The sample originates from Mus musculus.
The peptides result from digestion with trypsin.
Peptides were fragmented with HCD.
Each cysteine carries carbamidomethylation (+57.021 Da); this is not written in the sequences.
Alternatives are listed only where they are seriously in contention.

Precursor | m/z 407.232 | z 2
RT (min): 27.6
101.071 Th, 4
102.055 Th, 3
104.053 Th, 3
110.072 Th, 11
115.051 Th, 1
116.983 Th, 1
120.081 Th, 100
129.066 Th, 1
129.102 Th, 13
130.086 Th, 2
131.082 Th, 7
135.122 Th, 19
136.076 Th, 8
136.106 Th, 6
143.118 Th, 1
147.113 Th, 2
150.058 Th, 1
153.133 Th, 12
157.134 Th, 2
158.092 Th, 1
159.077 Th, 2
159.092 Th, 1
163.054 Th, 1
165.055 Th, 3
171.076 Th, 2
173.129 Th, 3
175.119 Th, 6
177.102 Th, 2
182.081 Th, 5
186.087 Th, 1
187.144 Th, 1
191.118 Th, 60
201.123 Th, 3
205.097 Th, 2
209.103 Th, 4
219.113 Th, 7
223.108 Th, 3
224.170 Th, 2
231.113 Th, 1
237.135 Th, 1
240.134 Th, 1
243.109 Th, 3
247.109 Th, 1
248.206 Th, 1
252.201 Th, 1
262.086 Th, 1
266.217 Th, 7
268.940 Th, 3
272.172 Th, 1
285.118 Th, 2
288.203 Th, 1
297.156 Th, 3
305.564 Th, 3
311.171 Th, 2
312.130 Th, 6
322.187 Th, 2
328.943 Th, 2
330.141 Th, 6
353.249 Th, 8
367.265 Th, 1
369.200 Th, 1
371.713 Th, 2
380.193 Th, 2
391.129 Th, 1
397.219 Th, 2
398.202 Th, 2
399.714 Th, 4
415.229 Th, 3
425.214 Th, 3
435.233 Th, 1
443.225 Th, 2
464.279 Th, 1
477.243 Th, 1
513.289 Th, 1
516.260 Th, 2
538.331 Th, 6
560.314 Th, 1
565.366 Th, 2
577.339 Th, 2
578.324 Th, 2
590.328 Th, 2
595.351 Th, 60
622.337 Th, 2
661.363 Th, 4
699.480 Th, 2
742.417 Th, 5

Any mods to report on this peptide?
Yes, the following: a heavy SILAC label on K8.

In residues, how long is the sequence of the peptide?
8 residues long.

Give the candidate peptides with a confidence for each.
AFGGQSLK(+6)
Conf.: 0.99

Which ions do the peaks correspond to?
153.13 [y1]; 266.22 [y2]; 353.25 [y3]; 538.33 [y5]; 595.35 [y6]; 742.42 [y7]; 371.71 [y7++]; 219.11 [b2]; 135.12 [y1-H2O]; 136.11 [y1-NH3]; 248.21 [y2-H2O]; 464.28 [y4-NH3]; 577.34 [y6-H2O]; 578.32 [y6-NH3]; 191.12 [a2]; 115.05 [int GG]; 158.09 [int GQ-CO]; 173.13 [int SL-CO]; 177.10 [int FG-CO]; 186.09 [int GQ]; 201.12 [int SL]; 205.10 [int FG]; 243.11 [int GGQ]; 330.14 [int GGQS]; 101.07 [immonium Q]; 120.08 [immonium F]

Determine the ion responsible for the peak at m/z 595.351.
m/z: 595.351 | Ion: y6 | Description: the last 6 residues (GGQSLK), charge 1+